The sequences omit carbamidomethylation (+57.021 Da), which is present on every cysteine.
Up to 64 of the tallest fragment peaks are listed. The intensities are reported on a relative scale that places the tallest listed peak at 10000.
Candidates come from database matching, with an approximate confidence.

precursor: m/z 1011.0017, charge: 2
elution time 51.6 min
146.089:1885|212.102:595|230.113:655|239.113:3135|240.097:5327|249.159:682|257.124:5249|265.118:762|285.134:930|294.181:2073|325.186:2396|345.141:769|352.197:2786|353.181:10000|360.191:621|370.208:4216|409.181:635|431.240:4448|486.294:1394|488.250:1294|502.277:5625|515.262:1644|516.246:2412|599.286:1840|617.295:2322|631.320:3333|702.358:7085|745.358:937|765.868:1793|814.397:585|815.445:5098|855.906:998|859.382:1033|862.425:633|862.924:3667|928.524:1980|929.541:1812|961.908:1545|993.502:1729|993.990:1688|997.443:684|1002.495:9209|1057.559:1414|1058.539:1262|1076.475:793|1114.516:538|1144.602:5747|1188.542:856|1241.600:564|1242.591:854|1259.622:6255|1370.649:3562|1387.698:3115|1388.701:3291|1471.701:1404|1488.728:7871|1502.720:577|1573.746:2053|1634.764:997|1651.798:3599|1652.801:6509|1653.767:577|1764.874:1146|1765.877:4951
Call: QQLYTQDSEIIAEAHFK
P(correct): 0.99
Calculated mass: 2019.9902 Da | Precursor mass error: -0.7 ppm | Matched intensity: 79% | Bond coverage: 14 of 16 | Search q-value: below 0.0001 | Protein match: Tetratricopeptide SHNi-TPR domain-containing protein (SMACR_07816, A0A8S8ZRA2) | Species: Sordaria macrospora | Measured neutral mass: 2019.989 Da | Order not shown by the fragments: F16-K17
What each peak is:
* 212.102 = TQ-H2O internal
* 230.113 = TQ internal
* 239.113 = b(2)-H2O
* 240.097 = b(2)-NH3
* 257.124 = b(2)
* 265.118 = YT internal
* 285.134 = HF internal
* 294.181 = y(2)
* 345.141 = TQD internal
* 352.197 = b(3)-H2O
* 353.181 = b(3)-NH3
* 370.208 = b(3)
* 409.181 = AEAH internal
* 431.240 = y(3)
* 502.277 = y(4)
* 515.262 = b(4)-H2O
* 516.246 = b(4)-NH3
* 617.295 = b(5)-NH3
* 631.320 = y(5)
* 702.358 = y(6)
* 745.358 = b(6)-NH3
* 815.445 = y(7)
* 855.906 = b(15)-NH3 2+
* 928.524 = y(8)
* 1002.495 = precursor-NH3 2+
* 1057.559 = y(9)
* 1144.602 = y(10)
* 1188.542 = b(10)-H2O
* 1241.600 = y(11)-H2O
* 1242.591 = y(11)-NH3
* 1259.622 = y(11)
* 1370.649 = y(12)-NH3
* 1387.698 = y(12)
* 1388.701 = y(12) M+1
* 1471.701 = y(13)-NH3
* 1488.728 = y(13)
* 1573.746 = b(14)-NH3
* 1634.764 = y(14)-NH3
* 1651.798 = y(14)
* 1652.801 = y(14) M+1
* 1764.874 = y(15)

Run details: Source organism: Sordaria macrospora. Experimental condition: strain: R19027 (wild type); genotype: wild type; genome: PRJNA391581; material: mycelium; time: 7 days; medium: BMM liquid medium; method: trypsin digestion, pH 8. Proteolysis: trypsin.